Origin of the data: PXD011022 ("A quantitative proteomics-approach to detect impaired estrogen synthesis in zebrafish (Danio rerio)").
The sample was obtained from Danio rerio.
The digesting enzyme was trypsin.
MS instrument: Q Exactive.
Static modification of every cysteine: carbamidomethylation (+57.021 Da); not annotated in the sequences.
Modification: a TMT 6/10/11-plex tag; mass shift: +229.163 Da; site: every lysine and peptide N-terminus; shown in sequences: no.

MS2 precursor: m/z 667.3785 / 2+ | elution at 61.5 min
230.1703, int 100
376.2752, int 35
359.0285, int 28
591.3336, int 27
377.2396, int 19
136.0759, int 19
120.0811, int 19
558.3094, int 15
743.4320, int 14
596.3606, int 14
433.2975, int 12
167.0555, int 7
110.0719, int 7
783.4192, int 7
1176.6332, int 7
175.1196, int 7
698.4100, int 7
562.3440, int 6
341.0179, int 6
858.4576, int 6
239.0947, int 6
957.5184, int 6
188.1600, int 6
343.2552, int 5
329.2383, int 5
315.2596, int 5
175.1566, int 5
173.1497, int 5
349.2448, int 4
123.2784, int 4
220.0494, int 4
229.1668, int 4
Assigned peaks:
376.28,y1 +K
596.36,y3 +GY
743.43,y4 +F
858.46,y5 +D
957.52,y6 +V
377.24,b1 +F
591.33,b3 +VD
349.24,a1
120.08,immonium F
136.08,immonium Y
230.17,intact tag
Peptide matches:
  FVDFGYK [near certain, 98%]
Modified residues: only the fixed ones
Calculated mass: 1332.7484 Da
Mass error: -4.4 ppm
Bonds covered: 5 of 6
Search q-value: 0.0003
Source protein: RING finger protein 17 (rnf17, F1R3C5)
Location: 713-719
Stretches of unproven order: G5-Y6